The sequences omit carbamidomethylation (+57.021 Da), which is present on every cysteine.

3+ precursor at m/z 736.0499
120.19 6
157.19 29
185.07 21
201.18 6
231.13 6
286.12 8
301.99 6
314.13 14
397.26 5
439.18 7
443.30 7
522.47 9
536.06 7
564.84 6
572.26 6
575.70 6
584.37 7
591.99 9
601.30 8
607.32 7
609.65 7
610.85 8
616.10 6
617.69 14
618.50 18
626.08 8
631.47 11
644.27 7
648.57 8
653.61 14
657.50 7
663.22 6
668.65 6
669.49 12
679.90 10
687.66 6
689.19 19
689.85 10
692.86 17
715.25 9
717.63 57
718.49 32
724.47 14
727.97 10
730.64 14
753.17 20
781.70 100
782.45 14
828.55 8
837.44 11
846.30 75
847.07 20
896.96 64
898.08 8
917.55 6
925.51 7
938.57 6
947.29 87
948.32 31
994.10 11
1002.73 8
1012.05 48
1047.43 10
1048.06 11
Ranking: {"LAETTEGAGAAPRPYHPLAGAR": "99%"}
Formula: C96H152N30O30; Calculated mass: 2205.1291 Da; Mass error: -0.5 ppm; Intensity explained: 52%; Backbone bonds with an ion: 12 of 21; Order not fixed by the main ion series: P12-H16, P17-R22
Annotated peaks: y6 584.37 | y11^2 617.69 | y12^2 653.61 | y13^2 689.19 | y14^2 717.63 | y15^2 753.17 | y16^2 781.70 | y17^2 846.30 | y18^2 896.96 | y19^2 947.29 | y21^2 1047.43 | b2 185.07 | b3 314.13 | y20-H2O^2 1002.73 | b4-H2O 397.26 | a2 or y1-H2O 157.19

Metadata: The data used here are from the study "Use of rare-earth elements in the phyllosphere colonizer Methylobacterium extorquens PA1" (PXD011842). The sample derives from Methylorubrum extorquens PA1. Experimental condition: strain: PA1; material: bacterial cells. For digestion, trypsin was used. Mass spectrometer: Orbitrap Fusion. Fragmentation method: HCD. Fragment m/z values are accurate only to about 0.5.